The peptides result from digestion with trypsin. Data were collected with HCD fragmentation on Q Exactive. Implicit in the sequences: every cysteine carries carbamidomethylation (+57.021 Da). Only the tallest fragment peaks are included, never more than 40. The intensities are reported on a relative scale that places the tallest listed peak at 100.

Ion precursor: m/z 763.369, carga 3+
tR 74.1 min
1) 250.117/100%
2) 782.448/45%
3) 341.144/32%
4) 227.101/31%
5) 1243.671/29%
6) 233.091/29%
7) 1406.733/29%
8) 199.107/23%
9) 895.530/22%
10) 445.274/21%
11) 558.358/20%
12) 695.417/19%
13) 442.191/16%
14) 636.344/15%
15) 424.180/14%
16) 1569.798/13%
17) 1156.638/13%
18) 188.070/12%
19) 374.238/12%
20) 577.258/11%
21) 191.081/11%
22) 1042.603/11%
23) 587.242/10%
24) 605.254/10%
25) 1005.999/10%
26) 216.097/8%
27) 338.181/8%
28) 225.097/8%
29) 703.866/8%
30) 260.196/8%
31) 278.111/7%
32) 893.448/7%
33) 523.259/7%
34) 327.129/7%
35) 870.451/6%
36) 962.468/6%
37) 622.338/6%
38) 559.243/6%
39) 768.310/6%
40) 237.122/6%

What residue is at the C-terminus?
Lysine [K].

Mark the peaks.
y2+ = 260.196, y3+ = 374.238, y4+ = 445.274, y5+ = 558.358, y6+ = 695.417, y7+ = 782.448, y8+ = 895.530, y9+ = 1042.603, y10+ = 1156.638, y11+ = 1243.671, y11++ = 622.338, y12+ = 1406.733, y12++ = 703.866, y13+ = 1569.798, y17++ = 1005.999, b2+ = 278.111, a2+ = 250.117, int. PE-CO = 199.107, int. NT = 216.097, int. SH = 225.097, int. PE = 227.101, int. YY = 327.129, int. ISH = 338.181, int. PEN = 341.144, int. PENT = 442.191, int. PENTY = 605.254, int. PENTYY = 768.310

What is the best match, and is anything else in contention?
NYPENTYYSNFISHLANIK
Assignment confidence: 99%

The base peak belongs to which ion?
For m/z 250.117, the assignment is a2+: the first 2 residues (NY), charge 1+, minus CO.

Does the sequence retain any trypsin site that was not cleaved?
Missed cleavages: none.